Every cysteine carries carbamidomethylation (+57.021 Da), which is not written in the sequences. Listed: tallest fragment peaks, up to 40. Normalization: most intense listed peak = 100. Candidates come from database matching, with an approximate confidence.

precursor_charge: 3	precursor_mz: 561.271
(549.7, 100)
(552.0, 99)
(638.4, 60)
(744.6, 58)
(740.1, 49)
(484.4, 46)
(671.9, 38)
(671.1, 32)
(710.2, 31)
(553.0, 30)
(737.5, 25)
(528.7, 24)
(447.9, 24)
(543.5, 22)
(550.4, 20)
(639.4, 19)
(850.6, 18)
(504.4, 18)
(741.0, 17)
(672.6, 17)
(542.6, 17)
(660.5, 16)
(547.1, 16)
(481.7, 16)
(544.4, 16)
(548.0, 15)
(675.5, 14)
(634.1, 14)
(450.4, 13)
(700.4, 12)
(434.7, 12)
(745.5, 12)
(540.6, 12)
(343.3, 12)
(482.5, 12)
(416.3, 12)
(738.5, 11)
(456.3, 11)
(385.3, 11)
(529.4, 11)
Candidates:
1. GHFGPINSTAFHPDGK	90%
Chemical formula: C76H108N22O22; Theoretical neutral mass: 1680.8009 Da; Share of listed intensity explained: 17%; Bonds covered: 6 of 15; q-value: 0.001; Neutral mass: 1680.791 Da; Stretches of unproven order: G1-H2, G4-T9, F11-H12, P13-D14, G15-K16
Fragment ions:
mz,ion
416.3,y4
456.3,b9++
671.1,y13++
700.4,y6
740.1,b14++
744.6,y14++

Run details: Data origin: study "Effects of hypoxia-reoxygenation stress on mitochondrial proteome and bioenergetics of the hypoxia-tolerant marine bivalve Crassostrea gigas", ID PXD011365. Sample organism: Magallana gigas. Recorded for this sample: material: gill mitochondria; extract: phosphoprotein-enriched mitochondrial proteins. Digestion protease: trypsin. Expect fragment mass errors of up to 0.5 m/z.